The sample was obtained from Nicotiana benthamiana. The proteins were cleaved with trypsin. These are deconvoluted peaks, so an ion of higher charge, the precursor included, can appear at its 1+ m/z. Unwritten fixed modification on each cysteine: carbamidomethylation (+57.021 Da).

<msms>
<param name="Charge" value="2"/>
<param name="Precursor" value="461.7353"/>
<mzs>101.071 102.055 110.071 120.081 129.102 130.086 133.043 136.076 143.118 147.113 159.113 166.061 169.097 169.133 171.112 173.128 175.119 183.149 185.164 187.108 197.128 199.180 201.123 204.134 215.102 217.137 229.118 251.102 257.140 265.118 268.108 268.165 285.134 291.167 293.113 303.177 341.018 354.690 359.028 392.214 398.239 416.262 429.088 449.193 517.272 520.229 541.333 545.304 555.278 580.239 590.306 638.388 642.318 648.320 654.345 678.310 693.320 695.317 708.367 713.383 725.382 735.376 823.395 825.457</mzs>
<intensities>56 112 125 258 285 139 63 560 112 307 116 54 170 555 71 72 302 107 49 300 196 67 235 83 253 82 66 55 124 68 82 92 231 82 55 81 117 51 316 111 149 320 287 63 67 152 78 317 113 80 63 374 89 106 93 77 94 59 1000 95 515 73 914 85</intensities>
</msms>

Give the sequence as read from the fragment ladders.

The precursor, m/z 461.7353 with charge state 2+, has neutral mass 921.456 Da.

In the y series, reading runs from the C-terminus and begins at water plus a proton (19.018):
y1 175.119: +156.101 = R
y2 303.177: +128.058 = Q
y3 416.262: +113.085 = L/I
y4 545.304: +129.042 = E
y5 708.367: +163.063 = Y
y6 823.395: +115.028 = D
Mass difference, last y ion to MH+: 99.07 = V

The matching sequence is VDYELQR, which has a calculated mass of 921.456 Da. Caveat: nothing in these steps tells L from I.

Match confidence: 0.99
Marked peaks: 101.071 -> Q immonium, 102.055 -> E immonium, 136.076 -> Y immonium, 175.119 -> y1, 187.108 -> a2, 215.102 -> b2, 303.177 -> y2, 354.690 -> y5^2+, 416.262 -> y3, 545.304 -> y4, 708.367 -> y5, 823.395 -> y6